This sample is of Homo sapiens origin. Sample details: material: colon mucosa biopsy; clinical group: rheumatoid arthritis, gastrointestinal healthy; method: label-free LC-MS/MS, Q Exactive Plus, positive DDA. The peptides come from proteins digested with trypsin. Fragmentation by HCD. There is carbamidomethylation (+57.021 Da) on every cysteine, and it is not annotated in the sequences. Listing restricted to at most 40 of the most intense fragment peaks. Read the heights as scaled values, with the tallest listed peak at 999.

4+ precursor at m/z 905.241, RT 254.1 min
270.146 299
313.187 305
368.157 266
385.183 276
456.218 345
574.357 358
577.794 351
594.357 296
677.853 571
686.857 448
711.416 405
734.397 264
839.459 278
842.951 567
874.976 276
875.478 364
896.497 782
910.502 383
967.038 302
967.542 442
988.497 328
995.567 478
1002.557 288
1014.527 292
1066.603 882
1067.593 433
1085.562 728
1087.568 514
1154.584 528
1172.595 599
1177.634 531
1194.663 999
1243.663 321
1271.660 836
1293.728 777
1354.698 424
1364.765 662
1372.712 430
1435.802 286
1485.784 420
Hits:
- SLEDALRQTASVTLQAIAAQNAAVQAVNAHSNILK via the M+1 peak | 90%
Modified residues: none
Molecular formula: C154H262N48O52
Backbone bonds with an ion: 20 of 34
Species: Homo sapiens
Measured neutral mass: 3616.935 Da (M+1 peak)
Residues the ladder does not order: S1-T9, Q20-N21, N28-A29, S31-K35
Fragment annotation: 574.357 [y5]; 711.416 [y6 +H]; 896.497 [y8 +NA]; 995.567 [y9 +V]; 1066.603 [y10 +A]; 1194.663 [y11 +Q]; 1293.728 [y12 +V]; 1364.765 [y13 +A]; 1435.802 [y14 +A]; 839.459 [y16++ +QN]; 874.976 [y17++ +A]; 910.502 [y18++ +A]; 967.038 [y19++ +I]; 1002.557 [y20++ +A]; 1014.527 [b9]; 1085.562 [b10 +A]; 1172.595 [b11 +S]; 1271.660 [b12 +V]; 1372.712 [b13 +T]; 686.857 [b13++]; 1485.784 [b14 +L]; 842.951 [b16++ +QA]; 1177.634 [y11-NH3]; 1154.584 [b11-H2O]; 577.794 [b11-H2O++]; 1354.698 [b13-H2O]; 677.853 [b13-H2O++]; 734.397 [b14-H2O++]; 1243.663 [a12]; 313.187 [int LQA]; 385.183 [int AAQN]; 875.478 [y17++ isotope]; 967.542 [y19++ isotope]